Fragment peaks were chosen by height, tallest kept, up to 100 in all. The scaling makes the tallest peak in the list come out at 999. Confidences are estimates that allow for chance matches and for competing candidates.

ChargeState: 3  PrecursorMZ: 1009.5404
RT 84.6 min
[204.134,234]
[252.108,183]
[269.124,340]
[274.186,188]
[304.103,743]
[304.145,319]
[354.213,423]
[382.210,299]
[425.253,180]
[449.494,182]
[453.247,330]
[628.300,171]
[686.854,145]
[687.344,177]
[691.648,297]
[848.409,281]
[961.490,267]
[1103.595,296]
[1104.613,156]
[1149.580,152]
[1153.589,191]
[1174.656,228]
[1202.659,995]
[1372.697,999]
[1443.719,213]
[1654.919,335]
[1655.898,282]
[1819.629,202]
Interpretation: RLFPVQFSGAVPGGGIAPGASVLTESGQAAGK 60%
Precursor neutral mass: 3025.599 Da
Explained peaks:
y15 1372.697
b11 1202.659
PGGG internal 269.124
b17 1654.919
PGGGIA internal 453.247
PGGGI internal 382.210
b10 1103.595
y9 848.409
y10 961.490
y2 204.134
y16 1443.719
y15^2+ 686.854

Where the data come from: Species: Bos taurus. Sample conditions: material: anterior pituitary; treatment: high plane of nutrition; time: 21 weeks of age. Proteolytic enzyme: trypsin. The spectra come from Q Exactive HF, and fragmentation was by HCD.